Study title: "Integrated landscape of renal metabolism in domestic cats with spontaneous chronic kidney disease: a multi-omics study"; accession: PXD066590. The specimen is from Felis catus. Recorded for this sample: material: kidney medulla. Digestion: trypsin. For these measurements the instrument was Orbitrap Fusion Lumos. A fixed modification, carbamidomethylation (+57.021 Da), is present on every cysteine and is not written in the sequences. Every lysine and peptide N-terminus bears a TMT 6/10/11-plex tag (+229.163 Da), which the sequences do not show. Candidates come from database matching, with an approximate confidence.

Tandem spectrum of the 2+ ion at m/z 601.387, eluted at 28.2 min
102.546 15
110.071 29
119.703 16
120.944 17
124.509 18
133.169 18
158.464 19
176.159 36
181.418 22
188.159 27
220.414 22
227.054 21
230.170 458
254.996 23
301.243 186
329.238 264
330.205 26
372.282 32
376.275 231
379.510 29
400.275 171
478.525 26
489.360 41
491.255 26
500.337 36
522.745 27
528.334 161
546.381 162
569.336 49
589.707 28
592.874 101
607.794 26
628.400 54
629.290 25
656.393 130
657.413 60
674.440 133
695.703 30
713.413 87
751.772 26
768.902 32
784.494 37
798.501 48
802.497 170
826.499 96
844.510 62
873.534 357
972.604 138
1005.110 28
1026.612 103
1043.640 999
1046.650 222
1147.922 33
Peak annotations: 376.275 -> y1 +K, 489.360 -> y2 +L, 546.381 -> y3 +G, 674.440 -> y4 +Q, 802.497 -> y5 +Q, 873.534 -> y6 +A, 329.238 -> b1 +V, 400.275 -> b2 +A, 528.334 -> b3 +Q, 656.393 -> b4 +Q, 713.413 -> b5 +G, 826.499 -> b6 +L, 657.413 -> y4-NH3, 301.243 -> a1, 372.282 -> a2, 500.337 -> a3, 628.400 -> a4, 798.501 -> a6, 592.874 -> p-NH3++, 230.170 -> cleaved tag
Interpretation: VAQQGLK, probability 0.99
Modifications: only the fixed ones | Chemical formula: C48[13C]8H98N12[15N]2O14 | Monoisotopic mass: 1200.7596 Da | Explained intensity: 57% | Bonds covered: 6 of 6 | From protein: Fatty acid synthase (FASN, A0ABI7YDG3) | Residues: 1307-1313 | Organism: Felis catus | Precursor neutral mass: 1200.759 Da | Residues the ladder does not order: none